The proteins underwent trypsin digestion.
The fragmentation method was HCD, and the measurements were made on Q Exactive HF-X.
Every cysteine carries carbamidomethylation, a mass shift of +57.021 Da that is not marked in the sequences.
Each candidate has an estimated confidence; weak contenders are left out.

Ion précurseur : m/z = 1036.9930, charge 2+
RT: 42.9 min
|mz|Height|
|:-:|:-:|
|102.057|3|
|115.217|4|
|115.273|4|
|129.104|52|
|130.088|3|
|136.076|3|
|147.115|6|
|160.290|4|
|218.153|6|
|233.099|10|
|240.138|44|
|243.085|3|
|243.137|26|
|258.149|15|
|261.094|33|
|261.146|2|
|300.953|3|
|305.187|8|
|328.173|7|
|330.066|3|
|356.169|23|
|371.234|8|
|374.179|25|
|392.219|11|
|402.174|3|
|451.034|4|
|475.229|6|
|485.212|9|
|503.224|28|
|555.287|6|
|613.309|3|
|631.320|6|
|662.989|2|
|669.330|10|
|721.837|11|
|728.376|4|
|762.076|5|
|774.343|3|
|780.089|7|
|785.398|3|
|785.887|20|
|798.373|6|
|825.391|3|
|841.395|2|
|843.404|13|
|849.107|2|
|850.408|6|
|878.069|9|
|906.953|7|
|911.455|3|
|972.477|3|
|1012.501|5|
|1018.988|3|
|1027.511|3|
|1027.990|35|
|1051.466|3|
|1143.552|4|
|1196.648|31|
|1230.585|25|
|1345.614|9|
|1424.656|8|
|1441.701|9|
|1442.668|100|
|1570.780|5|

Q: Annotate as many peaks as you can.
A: 147.115 (y1 +K), 218.153 (y2 +A), 305.187 (y3 +S), 392.219 (y4 +S), 555.287 (y5 +Y), 669.330 (y6 +N), 798.373 (y7 +E), 911.455 (y8 +L), 1012.501 (y9 +T), 1143.552 (y10 +M), 1230.585 (y11 +S), 1345.614 (y12 +N[+0.9840]), 1442.668 (y13 +P), 721.837 (y13++), 785.887 (y14++ +K), 850.408 (y15++ +E), 906.953 (y16++ +L), 972.477 (y17++ +M), 261.094 (b2 +EM), 374.179 (b3 +L), 503.224 (b4 +E), 631.320 (b5 +K), 728.376 (b6 +P), 843.404 (b7 +N[+0.9840]), 129.104 (y1-H2O), 130.088 (y1-NH3), 1424.656 (y13-H2O), 841.395 (y15-H2O++), 243.085 (b2-H2O), 356.169 (b3-H2O), 485.212 (b4-H2O), 613.309 (b5-H2O), 825.391 (b7-H2O), 102.057 (a1), 233.099 (a2), 475.229 (a4), 1027.990 (p-H2O++), 240.138 (internal EK-H2O), 243.137 (internal LE), 258.149 (internal EK), 371.234 (internal LEK), 136.076 (immonium Y)

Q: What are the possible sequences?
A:
1. EMLEKPN[+0.9840]SMTLENYSSAK (confidence 0.99)